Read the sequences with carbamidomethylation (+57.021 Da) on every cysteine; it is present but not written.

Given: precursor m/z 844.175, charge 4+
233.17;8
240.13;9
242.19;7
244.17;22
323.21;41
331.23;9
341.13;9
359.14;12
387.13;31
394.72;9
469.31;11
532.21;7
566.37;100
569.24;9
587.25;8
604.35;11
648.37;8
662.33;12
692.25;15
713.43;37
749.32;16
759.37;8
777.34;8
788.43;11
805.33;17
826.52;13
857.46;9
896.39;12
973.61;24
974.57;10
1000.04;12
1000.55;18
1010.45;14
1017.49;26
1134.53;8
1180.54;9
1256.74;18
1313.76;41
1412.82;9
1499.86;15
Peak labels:
mz,ion
242.19,int. IK
244.17,y2
323.21,int. PPK
341.13,int. CPT-18
359.14,int. CPT
387.13,int. CPE
469.31,y4
566.37,y5
587.25,int. PECLS
713.43,y6
826.52,y7
857.46,b8
1000.04,y18^2
1000.55,y18^2+i
1017.49,b9
1256.74,y11
1313.76,y12
1412.82,y13
1499.86,y14
Call: IVIKECGGCPTCPECLSVGPSVFIFPPKPK (probable, 90%)
PTMs: only the fixed ones
Chemical formula: C151H241N37O42S4
Matched intensity: 65%
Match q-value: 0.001
Precursor neutral mass: 3372.671 Da

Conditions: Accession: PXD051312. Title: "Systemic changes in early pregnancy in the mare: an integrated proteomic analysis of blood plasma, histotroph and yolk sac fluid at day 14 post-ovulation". Taxon: Equus caballus. Proteins were proteolysed with trypsin. The peptide ions were fragmented by HCD.